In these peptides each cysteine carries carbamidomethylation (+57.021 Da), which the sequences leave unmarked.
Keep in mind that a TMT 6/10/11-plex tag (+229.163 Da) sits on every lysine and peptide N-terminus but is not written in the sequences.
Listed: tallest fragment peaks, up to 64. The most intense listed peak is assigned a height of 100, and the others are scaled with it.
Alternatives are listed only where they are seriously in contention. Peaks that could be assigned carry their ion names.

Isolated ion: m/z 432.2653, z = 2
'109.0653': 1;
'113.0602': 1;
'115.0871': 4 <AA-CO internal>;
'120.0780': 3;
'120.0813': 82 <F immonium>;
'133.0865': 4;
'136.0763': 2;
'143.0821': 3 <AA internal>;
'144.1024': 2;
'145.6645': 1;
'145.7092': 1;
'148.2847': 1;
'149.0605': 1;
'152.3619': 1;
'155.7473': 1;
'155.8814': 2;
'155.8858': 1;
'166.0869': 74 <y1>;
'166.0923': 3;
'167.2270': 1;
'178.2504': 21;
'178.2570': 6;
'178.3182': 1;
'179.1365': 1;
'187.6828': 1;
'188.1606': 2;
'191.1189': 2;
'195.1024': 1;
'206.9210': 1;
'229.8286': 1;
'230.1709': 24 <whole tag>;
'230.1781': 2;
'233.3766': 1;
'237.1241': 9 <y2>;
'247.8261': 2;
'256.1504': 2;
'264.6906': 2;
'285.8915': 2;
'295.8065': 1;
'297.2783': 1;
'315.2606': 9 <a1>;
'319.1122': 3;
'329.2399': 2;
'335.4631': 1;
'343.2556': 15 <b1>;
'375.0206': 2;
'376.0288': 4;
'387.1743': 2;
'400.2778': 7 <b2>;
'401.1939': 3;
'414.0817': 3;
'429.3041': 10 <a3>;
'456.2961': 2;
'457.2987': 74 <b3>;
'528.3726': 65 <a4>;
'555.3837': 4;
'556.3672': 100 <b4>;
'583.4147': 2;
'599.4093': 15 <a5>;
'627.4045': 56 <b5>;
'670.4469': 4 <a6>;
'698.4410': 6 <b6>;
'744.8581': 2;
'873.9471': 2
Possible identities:
  LGGVAAF, 0.98
Modified residues: only the fixed ones
Theoretical neutral mass: 862.5115 Da
Cleavages seen: 6 of 6
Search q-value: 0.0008
Termini: one end was not made by the enzyme
Residues the ladder does not order: none

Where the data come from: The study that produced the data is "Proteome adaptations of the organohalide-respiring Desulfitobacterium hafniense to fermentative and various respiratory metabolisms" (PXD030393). Sample: Desulfitobacterium hafniense DCB-2. The proteins had been digested by trypsin. Instrument: Orbitrap Fusion Lumos (fragmentation by HCD).